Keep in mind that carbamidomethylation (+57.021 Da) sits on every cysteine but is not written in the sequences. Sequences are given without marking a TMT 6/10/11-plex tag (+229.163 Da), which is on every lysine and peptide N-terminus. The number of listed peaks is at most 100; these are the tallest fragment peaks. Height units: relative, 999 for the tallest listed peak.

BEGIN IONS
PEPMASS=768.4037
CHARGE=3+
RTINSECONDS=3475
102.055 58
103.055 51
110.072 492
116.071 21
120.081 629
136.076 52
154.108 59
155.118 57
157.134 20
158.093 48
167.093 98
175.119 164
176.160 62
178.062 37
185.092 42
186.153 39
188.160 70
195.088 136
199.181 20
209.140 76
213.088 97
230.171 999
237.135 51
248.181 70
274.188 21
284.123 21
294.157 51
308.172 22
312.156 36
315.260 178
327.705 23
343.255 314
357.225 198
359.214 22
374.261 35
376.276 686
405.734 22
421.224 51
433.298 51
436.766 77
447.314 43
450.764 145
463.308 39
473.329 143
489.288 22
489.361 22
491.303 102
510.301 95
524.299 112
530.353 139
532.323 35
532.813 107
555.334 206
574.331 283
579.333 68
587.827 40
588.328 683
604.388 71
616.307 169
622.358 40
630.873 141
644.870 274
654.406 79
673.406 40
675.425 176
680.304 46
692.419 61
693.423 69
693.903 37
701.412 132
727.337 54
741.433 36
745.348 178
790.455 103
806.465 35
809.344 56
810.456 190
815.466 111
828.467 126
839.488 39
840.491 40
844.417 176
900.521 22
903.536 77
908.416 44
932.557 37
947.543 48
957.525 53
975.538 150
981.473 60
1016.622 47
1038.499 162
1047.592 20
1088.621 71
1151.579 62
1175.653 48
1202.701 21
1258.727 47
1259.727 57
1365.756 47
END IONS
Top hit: IPDVSSFLLGHVEGSDM(ox)VR
Confidence: 99%
Mods: oxidation on M17
Calculated monoisotopic mass: 2302.1830 Da
Precursor mass error: +2.7 ppm
Bonds covered: 14 of 18
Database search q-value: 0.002
Protein: Protein O-mannose kinase (Pomk, Q3TUA9)
Protein positions: 284-302
Residues whose order the peaks leave open: P2-D3, L9-G10, G14-D16
Assigned peaks: E immonium = 102.055, H immonium = 110.072, F immonium = 120.081, y1-NH3 = 158.093, y1 = 175.119, cleaved tag = 230.171, y2 = 274.188, int. GHV = 294.157, int. LGH = 308.172, int. PDV = 312.156, a1 = 315.260, b1 = 343.255, y3-CH4SO = 357.225, y3 = 421.224, b3 = 555.334, y6-CH4SO = 616.307, b4 = 654.406, y6 = 680.304, b5 = 741.433, y7-CH4SO = 745.348, y7 = 809.344, b6-H2O = 810.456, b6 = 828.467, y8-CH4SO = 844.417, y8 = 908.416, a7 = 947.543, b7-H2O = 957.525, b7 = 975.538, y9-CH4SO = 981.473, y10-CH4SO = 1038.499, b8 = 1088.621, y11-CH4SO = 1151.579, b10 = 1258.727, b10 13C = 1259.727

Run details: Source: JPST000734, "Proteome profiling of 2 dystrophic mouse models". The material is from Mus musculus. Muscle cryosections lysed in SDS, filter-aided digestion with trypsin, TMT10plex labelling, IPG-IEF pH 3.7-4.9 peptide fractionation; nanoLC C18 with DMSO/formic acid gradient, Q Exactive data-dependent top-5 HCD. Sample details: strain: C57BL/6 background; material: tibialis anterior muscle; health: mixed: healthy and Duchenne muscular dystrophy models; time: 16 weeks of age; multiplexed genotypes: wild type, mdx, mdx52 (3 mice each); fraction: IEF fraction 41. Enzyme used for proteolysis: trypsin. Mass spectrometer Q Exactive, fragmentation HCD.